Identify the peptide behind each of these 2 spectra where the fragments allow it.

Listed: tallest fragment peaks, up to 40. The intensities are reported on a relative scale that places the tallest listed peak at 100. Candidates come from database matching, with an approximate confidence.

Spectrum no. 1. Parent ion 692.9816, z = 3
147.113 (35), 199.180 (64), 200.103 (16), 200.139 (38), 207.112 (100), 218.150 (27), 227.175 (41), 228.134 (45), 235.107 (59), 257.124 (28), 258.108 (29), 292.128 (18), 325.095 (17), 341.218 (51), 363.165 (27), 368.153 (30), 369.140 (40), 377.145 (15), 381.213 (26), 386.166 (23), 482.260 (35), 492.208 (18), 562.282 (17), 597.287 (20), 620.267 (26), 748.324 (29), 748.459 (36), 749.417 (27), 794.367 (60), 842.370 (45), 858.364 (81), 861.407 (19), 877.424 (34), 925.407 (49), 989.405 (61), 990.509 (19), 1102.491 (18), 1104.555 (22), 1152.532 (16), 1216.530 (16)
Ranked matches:
  AYQEGAQINLMGGM[Oxidation]DTYAK [65%]
  AYQEGAQINLM[Oxidation]GGMDTYAK [35%]
From protein: Membrane protease subunit, stomatin/prohibitin family, contains C-terminal Zn-ribbon domain (Cthe_1756, A3DG98) | Organism: Acetivibrio thermocellus
Peak annotations under the best match:
147.11 → y1
200.10 → int AQ
200.14 → y2-H2O
207.11 → a2
218.15 → y2
228.13 → int IN
235.11 → b2
257.12 → int GAQ
258.11 → int QE
292.13 → int YQ
341.22 → int INL
363.17 → b3
381.21 → y3
386.17 → int QEGA
482.26 → y4
492.21 → b4
597.29 → y5
620.27 → b6
748.32 → b7
794.37 → y8-CH4SO
858.36 → y8
861.41 → b8
925.41 → y9-CH4SO
989.41 → y9
1102.49 → y10
1152.53 → y11-CH4SO
1216.53 → y11

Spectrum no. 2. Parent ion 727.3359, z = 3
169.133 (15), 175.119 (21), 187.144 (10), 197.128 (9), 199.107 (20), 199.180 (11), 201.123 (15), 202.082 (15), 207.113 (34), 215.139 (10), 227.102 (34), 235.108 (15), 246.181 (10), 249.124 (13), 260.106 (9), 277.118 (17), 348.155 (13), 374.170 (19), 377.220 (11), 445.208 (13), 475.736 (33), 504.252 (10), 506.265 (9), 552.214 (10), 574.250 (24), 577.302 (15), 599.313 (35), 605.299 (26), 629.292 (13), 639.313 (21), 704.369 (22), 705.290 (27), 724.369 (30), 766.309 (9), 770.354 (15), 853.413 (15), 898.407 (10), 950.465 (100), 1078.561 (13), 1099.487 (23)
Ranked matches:
  KSFFEMQSNMPEFAEMVK [99%]
PTMs: none | From protein: Membrane protease subunit, stomatin/prohibitin family, contains C-terminal Zn-ribbon domain (Cthe_1756, A3DG98) | Organism: Acetivibrio thermocellus | Order not fixed by the main ion series: K1-E5, S8-N9, V17-K18
Peak annotations:
199.11 → b2-NH3
202.08 → int SN
207.11 → int SF-CO
227.10 → int PE
235.11 → int SF
246.18 → y2
249.12 → int FE-CO
260.11 → int MQ
277.12 → int FE
348.16 → int EFA
374.17 → int PEF
377.22 → y3
445.21 → int PEFA
475.74 → y8++
506.27 → y4
574.25 → int PEFAE
577.30 → y5
639.31 → b5
705.29 → int PEFAEM
724.37 → y6
770.35 → b6
853.41 → y7
898.41 → b7
950.47 → y8
1099.49 → b9

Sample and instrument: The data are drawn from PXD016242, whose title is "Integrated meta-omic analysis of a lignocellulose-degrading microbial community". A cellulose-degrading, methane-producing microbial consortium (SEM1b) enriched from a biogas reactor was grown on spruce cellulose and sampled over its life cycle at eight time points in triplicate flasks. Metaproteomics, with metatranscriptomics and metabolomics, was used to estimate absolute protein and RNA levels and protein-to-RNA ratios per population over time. The proteins had been digested by trypsin. Mass spectrometer: Q Exactive. Fragmentation method: HCD.